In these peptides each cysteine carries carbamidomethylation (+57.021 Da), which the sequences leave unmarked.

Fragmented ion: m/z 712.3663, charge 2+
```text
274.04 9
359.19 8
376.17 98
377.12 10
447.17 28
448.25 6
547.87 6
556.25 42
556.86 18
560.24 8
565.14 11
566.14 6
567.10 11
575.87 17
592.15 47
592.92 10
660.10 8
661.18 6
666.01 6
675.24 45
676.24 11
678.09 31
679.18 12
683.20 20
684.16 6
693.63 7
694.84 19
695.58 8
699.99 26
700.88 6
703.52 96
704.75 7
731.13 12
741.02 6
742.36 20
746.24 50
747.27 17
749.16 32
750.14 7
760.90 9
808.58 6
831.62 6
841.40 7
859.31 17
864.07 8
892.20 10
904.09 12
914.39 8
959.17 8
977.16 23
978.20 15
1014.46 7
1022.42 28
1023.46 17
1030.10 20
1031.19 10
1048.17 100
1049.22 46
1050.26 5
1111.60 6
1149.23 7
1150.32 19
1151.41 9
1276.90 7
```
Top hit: SWQYIADLATQK (almost certain)
PTMs: none
Theoretical neutral mass: 1422.7143 Da
Precursor error: +2.6 ppm
Measured neutral mass: 1422.718 Da
Matched peaks: 274.04 (b2) | 376.17 (y3) | 377.12 (y3 M+1) | 447.17 (y4) | 448.25 (y4 M+1) | 547.87 (b4-NH3) | 560.24 (y5) | 565.14 (b4) | 575.87 (y10++) | 660.10 (b5-H2O) | 675.24 (y6) | 676.24 (y6 M+1) | 678.09 (b5) | 679.18 (b5 M+1) | 703.52 (precursor-H2O++) | 731.13 (b6-H2O) | 746.24 (y7) | 747.27 (y7 M+1) | 749.16 (b6) | 750.14 (b6 M+1) | 841.40 (y8-H2O) | 859.31 (y8) | 864.07 (b7) | 959.17 (b8-H2O) | 977.16 (b8) | 978.20 (b8 M+1) | 1022.42 (y9) | 1023.46 (y9 M+1) | 1048.17 (b9) | 1049.22 (b9 M+1) | 1149.23 (b10) | 1150.32 (y10) | 1151.41 (y10 M+1)

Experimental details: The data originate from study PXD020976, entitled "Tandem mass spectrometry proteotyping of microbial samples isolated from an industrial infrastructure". Proteolysis: trypsin. The peptides were measured on LTQ Orbitrap. MS2 resolution: low (0.5 m/z tolerance).